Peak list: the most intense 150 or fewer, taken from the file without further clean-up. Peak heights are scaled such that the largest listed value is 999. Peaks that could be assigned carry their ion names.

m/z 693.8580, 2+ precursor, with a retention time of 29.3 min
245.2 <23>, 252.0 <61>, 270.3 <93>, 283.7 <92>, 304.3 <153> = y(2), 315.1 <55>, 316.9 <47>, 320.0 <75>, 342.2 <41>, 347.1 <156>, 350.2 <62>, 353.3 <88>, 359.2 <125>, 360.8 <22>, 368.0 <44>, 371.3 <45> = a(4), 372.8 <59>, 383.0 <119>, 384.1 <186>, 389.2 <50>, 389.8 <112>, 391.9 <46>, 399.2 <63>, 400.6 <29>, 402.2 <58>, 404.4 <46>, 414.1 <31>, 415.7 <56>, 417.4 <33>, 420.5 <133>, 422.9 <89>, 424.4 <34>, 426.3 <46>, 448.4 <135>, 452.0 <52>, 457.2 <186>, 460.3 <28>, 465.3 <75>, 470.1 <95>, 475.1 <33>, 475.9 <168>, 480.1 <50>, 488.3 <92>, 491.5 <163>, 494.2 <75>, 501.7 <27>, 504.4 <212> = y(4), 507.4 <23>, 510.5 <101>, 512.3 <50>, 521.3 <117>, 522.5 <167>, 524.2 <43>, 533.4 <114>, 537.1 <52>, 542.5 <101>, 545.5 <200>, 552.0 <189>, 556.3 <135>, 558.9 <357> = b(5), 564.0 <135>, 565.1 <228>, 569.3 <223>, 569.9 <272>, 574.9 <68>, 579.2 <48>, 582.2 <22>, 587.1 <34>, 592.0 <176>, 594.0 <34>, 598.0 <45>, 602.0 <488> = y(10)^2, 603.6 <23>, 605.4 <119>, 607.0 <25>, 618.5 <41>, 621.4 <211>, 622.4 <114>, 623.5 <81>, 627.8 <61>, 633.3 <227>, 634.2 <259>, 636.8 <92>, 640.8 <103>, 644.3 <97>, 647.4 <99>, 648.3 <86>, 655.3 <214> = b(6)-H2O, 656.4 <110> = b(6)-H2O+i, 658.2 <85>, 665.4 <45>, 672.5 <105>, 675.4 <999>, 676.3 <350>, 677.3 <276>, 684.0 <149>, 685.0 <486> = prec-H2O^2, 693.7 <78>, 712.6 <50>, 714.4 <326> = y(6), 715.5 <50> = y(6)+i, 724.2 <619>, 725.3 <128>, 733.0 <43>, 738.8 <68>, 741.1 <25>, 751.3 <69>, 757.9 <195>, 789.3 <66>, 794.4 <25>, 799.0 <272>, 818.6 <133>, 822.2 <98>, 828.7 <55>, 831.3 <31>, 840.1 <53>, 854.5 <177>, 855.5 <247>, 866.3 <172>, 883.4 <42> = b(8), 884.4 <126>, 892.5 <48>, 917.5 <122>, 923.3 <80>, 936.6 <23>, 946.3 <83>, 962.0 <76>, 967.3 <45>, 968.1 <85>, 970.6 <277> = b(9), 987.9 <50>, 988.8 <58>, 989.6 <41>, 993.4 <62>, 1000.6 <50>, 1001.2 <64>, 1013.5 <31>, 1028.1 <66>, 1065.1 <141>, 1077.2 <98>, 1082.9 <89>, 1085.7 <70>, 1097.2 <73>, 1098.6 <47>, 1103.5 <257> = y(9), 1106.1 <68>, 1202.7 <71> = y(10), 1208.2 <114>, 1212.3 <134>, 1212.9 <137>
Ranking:
1) AIVDC[Carbamidomethyl]NPISLER (confidence 99%)
Modified residues: carbamidomethylation on C5; Chemical formula: C58H99N17O20S; Theoretical neutral mass: 1385.6973 Da; Bond coverage: 7 of 11; Protein: ROK family protein (Amuc_0097, B2ULP8); Protein positions: 208-219; Protein's organism: Akkermansia muciniphila; Measured neutral mass: 1385.701 Da

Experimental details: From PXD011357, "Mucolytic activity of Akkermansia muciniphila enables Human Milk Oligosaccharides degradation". Organism: Akkermansia muciniphila ATCC BAA-835. Proteins were cut into peptides with trypsin. The fragmentation method was CID, and the measurements were made on LTQ Orbitrap. Fragment tolerance: 0.5 m/z.